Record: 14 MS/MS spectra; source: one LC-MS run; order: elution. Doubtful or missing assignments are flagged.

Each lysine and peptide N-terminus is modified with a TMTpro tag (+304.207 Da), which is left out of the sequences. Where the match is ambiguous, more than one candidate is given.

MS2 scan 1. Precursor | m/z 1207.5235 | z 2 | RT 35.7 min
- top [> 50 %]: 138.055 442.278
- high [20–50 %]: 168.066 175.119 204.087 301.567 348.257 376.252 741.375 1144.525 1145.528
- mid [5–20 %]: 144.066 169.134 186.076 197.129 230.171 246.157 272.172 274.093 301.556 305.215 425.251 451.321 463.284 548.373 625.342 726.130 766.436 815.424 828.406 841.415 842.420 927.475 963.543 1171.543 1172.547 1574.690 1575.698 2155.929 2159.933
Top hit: ASYDSVEDSSESENS[+79.9663]PVAR selected as M+1 (confidence 0.98)
Order taken from the database: Y3-D4, E7-D8, S9-S15, P16-V17
Peak annotations: y4 = 442.278, b1 = 376.252, b4 = 741.375, y1 = 175.119, y11-H3PO4 isotope = 1145.528, a1 = 348.257, y11-H3PO4 = 1144.525, b2 = 463.284, whole tag = 305.215, y15-H3PO4 isotope = 1575.698, y2 = 246.157, y6-H3PO4 = 625.342, b5 = 828.406, y8-H3PO4 isotope = 842.420, y8-H3PO4 = 841.415, b8 isotope = 1172.547, y15-H3PO4 = 1574.690, y4-NH3 = 425.251, b8 = 1171.543, int PV-CO = 169.134, int PV = 197.129, b6 = 927.475

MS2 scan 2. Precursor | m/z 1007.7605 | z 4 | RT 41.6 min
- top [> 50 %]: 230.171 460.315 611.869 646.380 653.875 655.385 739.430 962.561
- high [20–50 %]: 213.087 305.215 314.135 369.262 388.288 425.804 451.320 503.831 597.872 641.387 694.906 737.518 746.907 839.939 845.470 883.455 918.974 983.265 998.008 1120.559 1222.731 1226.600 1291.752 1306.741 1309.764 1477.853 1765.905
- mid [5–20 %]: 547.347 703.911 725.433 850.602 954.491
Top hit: KLS[+79.9663]SSESPAPDTGSSAASGEADTSRPGTQQK selected as M+1 (confidence 0.75); alternatively KLSS[+79.9663]SESPAPDTGSSAASGEADTSRPGTQQK selected as M+1 (confidence 0.20)
The site of the modification is ambiguous.
Peak annotations, assuming the first: b7-H3PO4++ = 655.385, b9-H3PO4++ = 739.430, y9++ = 653.875, y6 = 962.561, b6-H3PO4++ = 611.869, b3-H3PO4++ = 460.315, b1 = 737.518, y9 = 1306.741, y1 = 451.320, y14++ = 883.455, y22++ = 1226.600, y20++ = 1120.559, y15++ = 918.974, int PD = 213.087, whole tag = 305.215, b9-H3PO4 = 1477.853, y11++ = 746.907, b11-H3PO4++ = 845.470, b7-H3PO4 = 1309.764, b1++ = 369.262, y13++ = 839.939, int ESP = 314.135, b6-H3PO4 = 1222.731, y17++ = 998.008, y14 = 1765.905, b2++ = 425.804, b4-H3PO4++ = 503.831, b8-H3PO4++ = 703.911, y16++ = 954.491, b5-H3PO4++ = 547.347, b2 = 850.602

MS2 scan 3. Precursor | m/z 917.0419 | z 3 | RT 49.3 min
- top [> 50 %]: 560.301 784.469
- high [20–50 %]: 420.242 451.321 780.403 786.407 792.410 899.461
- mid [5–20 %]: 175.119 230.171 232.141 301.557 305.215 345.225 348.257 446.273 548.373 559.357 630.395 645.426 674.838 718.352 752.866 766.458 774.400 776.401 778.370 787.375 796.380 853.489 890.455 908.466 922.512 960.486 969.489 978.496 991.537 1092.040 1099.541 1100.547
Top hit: DAS[+79.9663]PGRGSHS[+79.9663]QSS[+79.9663]S[+79.9663]PGALTLGR (confidence 0.25); alternatively DAS[+79.9663]PGRGSHSQS[+79.9663]S[+79.9663]S[+79.9663]PGALTLGR (confidence 0.20); alternatively DAS[+79.9663]PGRGS[+79.9663]HSQSS[+79.9663]S[+79.9663]PGALTLGR (confidence 0.20); alternatively DAS[+79.9663]PGRGS[+79.9663]HS[+79.9663]QSSS[+79.9663]PGALTLGR (confidence 0.10)
The site of the modification is ambiguous.
Peak annotations, assuming the first: y8 = 784.469, b3-H3PO4 = 560.301, b1 = 420.242, y5 = 559.357, y1 = 175.119, y4 = 446.273, y2 = 232.141, y8-H2O = 766.458, whole tag = 305.215, y9-H3PO4 = 853.489, y3 = 345.225, y6 = 630.395

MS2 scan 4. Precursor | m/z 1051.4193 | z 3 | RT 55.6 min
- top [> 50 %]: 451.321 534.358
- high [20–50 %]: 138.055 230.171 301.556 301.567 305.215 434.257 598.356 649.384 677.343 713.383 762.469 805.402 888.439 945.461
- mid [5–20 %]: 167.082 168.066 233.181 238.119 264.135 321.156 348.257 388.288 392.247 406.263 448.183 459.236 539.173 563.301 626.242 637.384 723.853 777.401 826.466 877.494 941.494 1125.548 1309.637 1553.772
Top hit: EENQT[+79.9663]GPTTT[+79.9663]PS[+79.9663]DT[+79.9663]QDLDM[+15.9949]K (confidence 0.15); alternatively EENQT[+79.9663]GPTT[+79.9663]T[+79.9663]PS[+79.9663]DTQDLDM[+15.9949]K (confidence 0.15); alternatively EENQT[+79.9663]GPT[+79.9663]TT[+79.9663]PS[+79.9663]DTQDLDM[+15.9949]K (confidence 0.10); alternatively EENQT[+79.9663]GPTT[+79.9663]T[+79.9663]PSDT[+79.9663]QDLDM[+15.9949]K (confidence 0.10)
The site of the modification is ambiguous.
Peak annotations, assuming the first: y1 = 451.321, y2-CH4SO = 534.358, whole tag = 305.215, b1 = 434.257, y3-CH4SO = 649.384, b4 = 805.402, b5-H3PO4 = 888.439, b6-H3PO4 = 945.461, y2 = 598.356, y3 = 713.383, b3 = 677.343, y4-CH4SO = 762.469, b2 = 563.301, y5-CH4SO = 877.494, y4 = 826.466, a1 = 406.263, y5 = 941.494, a4 = 777.401

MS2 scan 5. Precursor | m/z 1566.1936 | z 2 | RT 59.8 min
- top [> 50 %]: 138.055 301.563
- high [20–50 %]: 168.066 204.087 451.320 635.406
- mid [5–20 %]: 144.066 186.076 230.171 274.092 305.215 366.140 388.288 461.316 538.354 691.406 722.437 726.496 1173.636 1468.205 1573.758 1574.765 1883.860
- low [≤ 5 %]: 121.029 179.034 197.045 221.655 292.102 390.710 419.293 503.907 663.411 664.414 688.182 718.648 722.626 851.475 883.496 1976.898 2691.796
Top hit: RTEGYAAFQEDS[+79.9663]S[+79.9663]GDEAESPSK selected as M+2 (confidence 0.35); alternatively RTEGY[+79.9663]AAFQEDS[+79.9663]SGDEAESPSK selected as M+2 (confidence 0.25); alternatively RTEGY[+79.9663]AAFQEDSS[+79.9663]GDEAESPSK selected as M+2 (confidence 0.15); alternatively RT[+79.9663]EGYAAFQEDS[+79.9663]SGDEAESPSK selected as M+2 (confidence 0.05)
The site of the modification is ambiguous.
Peak annotations, assuming the first: y1 = 451.320, y3 = 635.406, y4 = 722.437, whole tag = 305.215, b3 = 691.406, b1 = 461.316, y2 = 538.354, y5 = 851.475, a3 isotope = 664.414, a3 = 663.411

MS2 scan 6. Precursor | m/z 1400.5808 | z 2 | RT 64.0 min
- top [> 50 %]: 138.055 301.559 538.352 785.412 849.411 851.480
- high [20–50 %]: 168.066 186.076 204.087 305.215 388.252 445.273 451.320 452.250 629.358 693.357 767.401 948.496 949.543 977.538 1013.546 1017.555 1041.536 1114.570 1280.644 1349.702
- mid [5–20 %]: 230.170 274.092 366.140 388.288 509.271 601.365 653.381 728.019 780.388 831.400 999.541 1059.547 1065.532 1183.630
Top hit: M[+15.9949]GPSSS[+79.9663]PIPS[+79.9663]PS[+79.9663]PS[+79.9663]PTDSK (confidence 0.95)
Mass error: +2.0 ppm | Order taken from the database: P3-S4, S6-S14, P15-T16
Peak annotations: y2 = 538.352, y5 = 851.480, b6-H3PO4 = 849.411, y1 = 451.320, b1 = 452.250, whole tag = 305.215, y7-H3PO4 = 1017.555, b4-CH4SO = 629.358, b2-CH4SO = 445.273, b4 = 693.357, b8-H3PO4 = 1059.547, y3 = 653.381, b2 = 509.271, b5 = 780.388

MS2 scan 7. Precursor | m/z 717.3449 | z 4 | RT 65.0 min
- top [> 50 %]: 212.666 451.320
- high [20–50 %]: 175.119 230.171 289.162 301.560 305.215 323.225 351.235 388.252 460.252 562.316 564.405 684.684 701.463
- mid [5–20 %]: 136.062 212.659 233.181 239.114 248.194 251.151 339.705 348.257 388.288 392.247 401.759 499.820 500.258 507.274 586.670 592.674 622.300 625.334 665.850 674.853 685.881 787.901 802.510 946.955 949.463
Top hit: SDDS[+79.9663]KSS[+79.9663]S[+79.9663]PEPVTHLK (confidence 0.50); alternatively SDDS[+79.9663]KS[+79.9663]SS[+79.9663]PEPVTHLK (confidence 0.30); alternatively SDDSKS[+79.9663]S[+79.9663]S[+79.9663]PEPVTHLK (confidence 0.10); alternatively SDDS[+79.9663]KS[+79.9663]S[+79.9663]SPEPVTHLK (confidence 0.05)
The site of the modification is ambiguous.
Peak annotations, assuming the first: y1 = 451.320, y2 = 564.405, whole tag = 305.215, b5-H3PO4++ = 562.316, y3++ = 351.235, y3 = 701.463, y4 = 802.510, y4++ = 401.759, y6++ = 499.820, b3 = 622.300, b2 = 507.274, b1 = 392.247

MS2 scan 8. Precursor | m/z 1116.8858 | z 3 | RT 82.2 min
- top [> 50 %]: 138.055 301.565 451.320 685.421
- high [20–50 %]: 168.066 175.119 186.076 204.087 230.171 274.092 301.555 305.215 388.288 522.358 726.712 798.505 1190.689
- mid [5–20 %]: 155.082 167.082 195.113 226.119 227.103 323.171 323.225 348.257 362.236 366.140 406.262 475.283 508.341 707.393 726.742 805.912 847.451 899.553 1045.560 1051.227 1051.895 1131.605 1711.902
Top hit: TS[+79.9663]SESIYSRPGSSIPGS[+79.9663]PGHTIYAK selected as M+1 (confidence 0.40); alternatively TSS[+79.9663]ESIYSRPGSSIPGS[+79.9663]PGHTIYAK selected as M+1 (confidence 0.20); alternatively TSSES[+79.9663]IYSRPGSSIPGS[+79.9663]PGHTIYAK selected as M+1 (confidence 0.10)
The site of the modification is ambiguous.
Peak annotations, assuming the first: y1 = 451.320, y3 = 685.421, whole tag = 305.215, y2 = 522.358, y8 = 1190.689, y4 = 798.505, b1 = 406.262, b2-H3PO4 = 475.283, y5 = 899.553, y11-H3PO4++ = 707.393

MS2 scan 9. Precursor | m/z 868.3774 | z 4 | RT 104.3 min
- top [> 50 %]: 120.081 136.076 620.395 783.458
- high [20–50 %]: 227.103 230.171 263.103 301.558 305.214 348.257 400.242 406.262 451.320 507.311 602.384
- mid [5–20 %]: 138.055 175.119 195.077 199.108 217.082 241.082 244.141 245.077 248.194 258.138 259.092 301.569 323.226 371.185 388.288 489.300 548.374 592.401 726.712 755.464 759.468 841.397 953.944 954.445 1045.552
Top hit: TTLYFDEEPELEM[+15.9949]ESLTDS[+79.9663]PEDRS[+79.9663]R selected as M+1 (confidence 0.55); alternatively TTLYFDEEPELEM[+15.9949]ES[+79.9663]LTDSPEDRS[+79.9663]R selected as M+1 (confidence 0.15); alternatively TTLYFDEEPELEM[+15.9949]ESLT[+79.9663]DSPEDRS[+79.9663]R selected as M+1 (confidence 0.15)
The site of the modification is ambiguous.
Peak annotations, assuming the first: b3 = 620.395, b4 = 783.458, imm Y = 136.076, imm F = 120.081, b2 = 507.311, y3-H3PO4 = 400.242, int EP = 227.103, whole tag = 305.214, b3-H2O = 602.384, b1 = 406.262, int FD = 263.103, int EP-CO = 199.108, b2-H2O = 489.300, b6 = 1045.552, a3 = 592.401, y1 = 175.119, y6-H3PO4++ = 371.185, a4 = 755.464, int EE-H2O = 241.082, int DE = 245.077, int EE = 259.092, int ES = 217.082, y2-H3PO4 = 244.141, y4-H3PO4++ = 258.138

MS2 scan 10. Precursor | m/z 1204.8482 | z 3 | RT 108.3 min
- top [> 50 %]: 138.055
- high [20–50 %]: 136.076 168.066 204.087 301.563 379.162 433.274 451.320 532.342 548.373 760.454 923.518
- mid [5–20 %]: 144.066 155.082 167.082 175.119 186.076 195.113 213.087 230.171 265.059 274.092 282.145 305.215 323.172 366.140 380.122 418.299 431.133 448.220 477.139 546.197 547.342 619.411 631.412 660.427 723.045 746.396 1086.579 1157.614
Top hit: QVVEYYASQGIS[+79.9663]PGAPRPST[+79.9663]PAM[+15.9949]TPS[+79.9663]PS[+79.9663]P (confidence 0.10); alternatively QVVEYYASQGIS[+79.9663]PGAPRPSTPAM[+15.9949]T[+79.9663]PS[+79.9663]PS[+79.9663]P (confidence 0.10); alternatively QVVEYYAS[+79.9663]QGIS[+79.9663]PGAPRPSTPAM[+15.9949]TPS[+79.9663]PS[+79.9663]P (confidence 0.05); alternatively QVVEYYASQGISPGAPRPST[+79.9663]PAM[+15.9949]T[+79.9663]PS[+79.9663]PS[+79.9663]P (confidence 0.05)
The site of the modification is ambiguous.
Peak annotations, assuming the first: b4 = 760.454, b5 = 923.518, imm Y = 136.076, b1 = 433.274, b2 = 532.342, b3 = 631.412, y3 = 380.122, whole tag = 305.215, b6 = 1086.579, b7 = 1157.614, y2-H2O = 265.059, y3-H3PO4 = 282.145, y5-H3PO4 = 546.197, int PGAP = 323.172

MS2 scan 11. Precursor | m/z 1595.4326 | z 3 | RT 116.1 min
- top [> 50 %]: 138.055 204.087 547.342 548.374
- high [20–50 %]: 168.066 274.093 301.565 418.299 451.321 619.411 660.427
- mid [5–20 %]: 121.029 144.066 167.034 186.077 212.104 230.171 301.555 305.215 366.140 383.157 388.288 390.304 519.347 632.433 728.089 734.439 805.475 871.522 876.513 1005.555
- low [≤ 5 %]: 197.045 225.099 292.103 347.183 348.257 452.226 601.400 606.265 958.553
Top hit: IELPNST[+79.9663]STEVEMTPSSEASEPVQN[+0.9840]GNLSHNIEAADAPK selected as M+1 (confidence 0.40); alternatively IELPNST[+79.9663]STEVEMTPSSEASEPVQNGN[+0.9840]LSHNIEAADAPK selected as M+1 (confidence 0.10); alternatively IELPNST[+79.9663]STEVEMTPSSEASEPVQNGNLSHN[+0.9840]IEAADAPK selected as M+1 (confidence 0.05); alternatively IELPNSTSTEVEMT[+79.9663]PSSEASEPVQNGNLSHNIEAADAPK selected as M+2 (confidence 0.05)
Peak annotations, assuming the first: y2 = 548.374, b2 = 547.342, b3 = 660.427, y3 = 619.411, b1 = 418.299, y1 = 451.321, whole tag = 305.215, a1 = 390.304, y4 = 734.439, a3 = 632.433, y6 = 876.513, y7 = 1005.555, y5 = 805.475, a2 = 519.347, b5 = 871.522, int PN = 212.104, y3-H2O = 601.400, b6 = 958.553, int NLSH = 452.226, int SH = 225.099

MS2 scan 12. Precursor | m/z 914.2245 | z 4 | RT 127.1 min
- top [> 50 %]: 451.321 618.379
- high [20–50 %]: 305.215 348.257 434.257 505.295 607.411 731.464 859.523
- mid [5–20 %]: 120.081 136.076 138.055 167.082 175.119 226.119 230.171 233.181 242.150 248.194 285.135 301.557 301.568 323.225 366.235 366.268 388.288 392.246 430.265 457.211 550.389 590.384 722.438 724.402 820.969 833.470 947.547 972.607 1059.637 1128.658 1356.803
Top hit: EALLQLSSPLHFVNTHFN[+0.9840]GAGS[+79.9663]PQDGVK selected as M+1 (confidence 0.70); alternatively EALLQLSSPLHFVN[+0.9840]THFNGAGS[+79.9663]PQDGVK selected as M+1 (confidence 0.15); alternatively EALLQLSSPLHFVNTHFNGAGS[+79.9663]PQDGVK selected as M+2 (confidence 0.05)
Either deamidation, or the instrument picked a heavier isotope.
Peak annotations, assuming the first: y1 = 451.321, b3 = 618.379, b4 = 731.464, y3 = 607.411, b5 = 859.523, b2 = 505.295, b1 = 434.257, whole tag = 305.215, y4 = 722.438, imm F = 120.081, y2 = 550.389, y6 = 947.547, b6 = 972.607, int LQ = 242.150, b8-H2O = 1128.658, a3 = 590.384, int PQ = 226.119, b7 = 1059.637, int HF = 285.135, b10 = 1356.803, y5-NH3 = 833.470, b12++ = 820.969

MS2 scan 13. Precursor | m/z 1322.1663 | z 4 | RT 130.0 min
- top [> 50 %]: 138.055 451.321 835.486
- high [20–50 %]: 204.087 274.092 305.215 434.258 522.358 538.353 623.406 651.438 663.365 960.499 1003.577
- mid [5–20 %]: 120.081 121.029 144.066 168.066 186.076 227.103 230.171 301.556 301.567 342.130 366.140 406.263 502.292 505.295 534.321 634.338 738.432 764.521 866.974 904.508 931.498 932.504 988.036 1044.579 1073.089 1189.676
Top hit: TQEPAEPQKDELLGFTDQSFSPEDAESLSVLSVVS[+79.9663]PDTAK selected as M+1 (confidence 0.70); alternatively TQEPAEPQKDELLGFTDQ[+0.9840]SFSPEDAESLSVLSVVS[+79.9663]PDTAK (confidence 0.20)
Either deamidation, or the instrument picked a heavier isotope.
Peak annotations, assuming the first: y1 = 451.321, y5 = 835.486, y7-H3PO4 = 1003.577, y2 = 522.358, b3 = 663.365, y3 = 623.406, b6 = 960.499, whole tag = 305.215, int PED = 342.130, b1 = 406.263, y6-H3PO4 = 904.508, b12++ = 988.036, b13++ = 1044.579, y7-H3PO4++ = 502.292, a6 = 932.504, y4 = 738.432, imm F = 120.081, b11++ = 931.498, b2 = 534.321, y9-H3PO4 = 1189.676, int EP = 227.103, b14++ = 1073.089, b10++ = 866.974

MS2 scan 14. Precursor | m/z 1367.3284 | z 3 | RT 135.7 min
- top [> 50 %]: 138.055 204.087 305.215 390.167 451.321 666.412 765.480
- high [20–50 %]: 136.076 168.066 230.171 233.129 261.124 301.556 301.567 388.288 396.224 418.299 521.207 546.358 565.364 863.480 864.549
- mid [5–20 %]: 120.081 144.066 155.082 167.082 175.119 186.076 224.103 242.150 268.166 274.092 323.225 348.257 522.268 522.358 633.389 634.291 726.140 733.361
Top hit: LQSTEFS[+79.9663]PSGSEAGS[+79.9663]PGLQIYPYEMLVVTNK selected as M+2 (confidence 0.45); alternatively LQSTEFS[+79.9663]PSGS[+79.9663]EAGSPGLQIYPYEMLVVTNK selected as M+2 (confidence 0.10); alternatively LQSTEFS[+79.9663]PS[+79.9663]GSEAGSPGLQIYPYEMLVVTNK selected as M+2 (confidence 0.10); alternatively LQSTEFS[+79.9663]PSGSEAGSPGLQIYPY[+79.9663]EMLVVTNK selected as M+2 (confidence 0.10)
The site of the modification is ambiguous.
Peak annotations, assuming the first: y1 = 451.321, y4 = 765.480, y3 = 666.412, int PYE = 390.167, whole tag = 305.215, y2 = 565.364, b1 = 418.299, b2 = 546.358, y5 = 864.549, int PYEM = 521.207, imm Y = 136.076, b5 = 863.480, int PGLQ = 396.224, int PYEML = 634.291, b3 = 633.389, int PGL = 268.166, int PYEMLV = 733.361, imm F = 120.081

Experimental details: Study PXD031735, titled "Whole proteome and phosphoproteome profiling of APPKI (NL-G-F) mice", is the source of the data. This sample is of Mus musculus origin. Sample details: material: brain. The digest was prepared with trypsin. Mass spectrometer: Q Exactive HF. Fragmentation method: HCD.